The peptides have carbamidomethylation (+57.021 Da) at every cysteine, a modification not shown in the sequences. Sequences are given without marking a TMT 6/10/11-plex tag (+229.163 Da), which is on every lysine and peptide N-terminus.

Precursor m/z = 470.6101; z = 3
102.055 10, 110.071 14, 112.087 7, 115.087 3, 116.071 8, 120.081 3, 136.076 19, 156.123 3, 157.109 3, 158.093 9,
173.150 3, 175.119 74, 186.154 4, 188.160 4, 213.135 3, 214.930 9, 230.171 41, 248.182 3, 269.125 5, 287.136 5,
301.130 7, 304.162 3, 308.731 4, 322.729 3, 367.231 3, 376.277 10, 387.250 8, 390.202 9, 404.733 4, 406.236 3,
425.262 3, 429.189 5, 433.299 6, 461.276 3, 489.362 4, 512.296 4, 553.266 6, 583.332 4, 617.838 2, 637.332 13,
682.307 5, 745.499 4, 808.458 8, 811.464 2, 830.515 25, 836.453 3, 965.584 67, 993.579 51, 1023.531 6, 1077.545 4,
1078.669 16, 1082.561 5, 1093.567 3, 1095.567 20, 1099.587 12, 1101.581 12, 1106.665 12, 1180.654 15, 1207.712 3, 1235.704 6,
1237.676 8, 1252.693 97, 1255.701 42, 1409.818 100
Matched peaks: y1 at 175.12; y2 at 304.16; y5 at 637.33; b2(2+) at 322.73; b3(2+) at 387.25; b4 at 830.52; b5 at 993.58; b6 at 1106.67; b7 at 1235.70; y1-H2O at 157.11; y1-NH3 at 158.09; y2-NH3 at 287.14; a3 at 745.50; a5 at 965.58; a6 at 1078.67; a7 at 1207.71; precursor at 1409.82; Imm-E at 102.06; Imm-R-NH3 at 112.09; Imm-Y at 136.08; tag ion at 230.17
Candidates, best first:
1) GKEGYIER	almost certain
Formula: C57[13C]8H106N14[15N]2O18
Mass error: +0.3 ppm
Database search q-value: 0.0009
Neutral mass: 1408.808 Da
Residues the ladder does not order: G1-K2

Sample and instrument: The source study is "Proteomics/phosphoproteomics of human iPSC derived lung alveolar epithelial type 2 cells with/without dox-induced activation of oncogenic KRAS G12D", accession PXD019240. This one is from Homo sapiens. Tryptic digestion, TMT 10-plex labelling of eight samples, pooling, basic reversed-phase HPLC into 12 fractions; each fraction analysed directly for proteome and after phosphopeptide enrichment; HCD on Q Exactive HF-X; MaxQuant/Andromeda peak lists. Cleaved with trypsin. Run on Q Exactive HF-X. Fragment peaks have been charge-reduced to 1+ wherever their charge could be determined.